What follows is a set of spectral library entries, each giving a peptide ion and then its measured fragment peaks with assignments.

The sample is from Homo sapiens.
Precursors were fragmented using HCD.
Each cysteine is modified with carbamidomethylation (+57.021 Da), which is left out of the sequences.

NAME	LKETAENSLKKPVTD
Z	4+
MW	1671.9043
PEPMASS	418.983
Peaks
m/z: 115.0867 | I: 3.2
m/z: 116.0347 | I: 3.7 [y1-H2O]
m/z: 127.1482 | I: 3.3
m/z: 129.0659 | I: 9.8
m/z: 129.1025 | I: 91.6
m/z: 130.0502 | I: 3.4
m/z: 134.0451 | I: 25.6 [y1]
m/z: 149.0235 | I: 100.0
m/z: 155.1183 | I: 3.1
m/z: 167.0338 | I: 11.7
m/z: 167.0815 | I: 3.5
m/z: 169.1333 | I: 5.3
m/z: 173.0921 | I: 4.3
m/z: 173.1287 | I: 3.5
m/z: 185.0919 | I: 3.7
m/z: 185.1286 | I: 4.4
m/z: 187.1440 | I: 3.8
m/z: 197.1289 | I: 3.7
m/z: 201.0868 | I: 3.9
m/z: 202.0830 | I: 2.9
m/z: 213.0874 | I: 9.0
m/z: 217.0823 | I: 9.1 [y2-H2O]
m/z: 226.0826 | I: 5.3
m/z: 235.0926 | I: 40.5 [y2]
m/z: 240.1345 | I: 10.9
m/z: 242.1864 | I: 14.5 [b2]
m/z: 251.1750 | I: 8.3
m/z: 284.1634 | I: 3.2
m/z: 293.1738 | I: 4.6
m/z: 313.1155 | I: 4.6
m/z: 331.1977 | I: 17.6
m/z: 341.1808 | I: 2.9 [internal-KET-H2O]
m/z: 359.1942 | I: 3.1 [internal-KET]
m/z: 369.1775 | I: 3.2
m/z: 371.2306 | I: 4.6 [b3]
m/z: 387.1876 | I: 9.5
m/z: 394.2071 | I: 3.3
m/z: 401.0052 | I: 3.3
m/z: 412.2206 | I: 4.6
m/z: 426.2704 | I: 4.3 [internal-KPVT]
m/z: 431.2142 | I: 20.1 [y4]
m/z: 440.2184 | I: 2.9
m/z: 453.3206 | I: 3.5 [internal-KKPV]
m/z: 454.2669 | I: 14.3 [b4-H2O]
m/z: 458.2248 | I: 3.9
m/z: 465.2564 | I: 3.2
m/z: 472.2781 | I: 17.0 [b4]
m/z: 501.2870 | I: 5.1 [y9++]
m/z: 530.7132 | I: 2.9
m/z: 543.3170 | I: 8.8 [b5]
m/z: 554.3707 | I: 23.5
m/z: 556.8055 | I: 9.6 [y10-H2O++]
m/z: 559.3107 | I: 16.9 [y5]
m/z: 565.8047 | I: 15.6 [y10++]
m/z: 601.3274 | I: 12.2 [y11++]
m/z: 601.8205 | I: 3.2
m/z: 623.2863 | I: 3.1
m/z: 667.4507 | I: 3.2
m/z: 687.4094 | I: 16.5 [y6]
m/z: 754.4787 | I: 3.5
m/z: 878.5137 | I: 3.9
m/z: 1435.2163 | I: 3.2
m/z: 1527.3589 | I: 3.0
m/z: 1649.0902 | I: 4.0
Estimated confidence: 99%

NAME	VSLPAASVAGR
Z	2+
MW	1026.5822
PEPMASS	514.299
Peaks
m/z: 120.0814 | I: 2.1
m/z: 129.1027 | I: 2.6
m/z: 136.0763 | I: 1.0
m/z: 141.1028 | I: 9.3
m/z: 147.1132 | I: 1.2
m/z: 159.1131 | I: 2.3 [a2]
m/z: 169.0846 | I: 1.5
m/z: 169.0977 | I: 21.3 [b2-H2O]
m/z: 171.1500 | I: 7.2
m/z: 173.0925 | I: 1.2
m/z: 175.1198 | I: 1.9 [y1]
m/z: 183.1490 | I: 2.4 [internal-LP-CO]
m/z: 185.1280 | I: 1.0
m/z: 187.1084 | I: 7.8 [b2]
m/z: 197.1294 | I: 2.3
m/z: 199.1452 | I: 1.6
m/z: 201.1247 | I: 2.2 [internal-SL]
m/z: 211.1450 | I: 1.6 [internal-LP]
m/z: 215.1395 | I: 1.8
m/z: 229.1187 | I: 2.5
m/z: 232.1407 | I: 1.9 [y2]
m/z: 240.1353 | I: 6.5 [internal-PAA]
m/z: 280.1652 | I: 1.2
m/z: 282.1823 | I: 31.0 [b3-H2O]
m/z: 284.2224 | I: 1.2
m/z: 298.0660 | I: 1.3
m/z: 303.0826 | I: 1.1
m/z: 303.1790 | I: 5.7 [y3]
m/z: 326.1736 | I: 1.2
m/z: 364.7071 | I: 13.9 [y8++]
m/z: 385.2199 | I: 1.9 [y4-NH3]
m/z: 402.2471 | I: 5.1 [y4]
m/z: 421.2492 | I: 2.0 [y9++]
m/z: 422.2426 | I: 1.9
m/z: 429.5569 | I: 1.2
m/z: 489.2800 | I: 17.4 [y5]
m/z: 511.8964 | I: 1.3
m/z: 560.3164 | I: 26.8 [y6]
m/z: 619.2915 | I: 2.8
m/z: 631.3546 | I: 16.8 [y7]
m/z: 700.3652 | I: 1.7
m/z: 728.4072 | I: 100.0 [y8]
m/z: 747.3447 | I: 2.5
m/z: 829.4189 | I: 4.6
m/z: 841.4901 | I: 2.5 [y9]
m/z: 860.4348 | I: 5.2
m/z: 928.5276 | I: 2.7 [y10]
Estimated confidence: 99%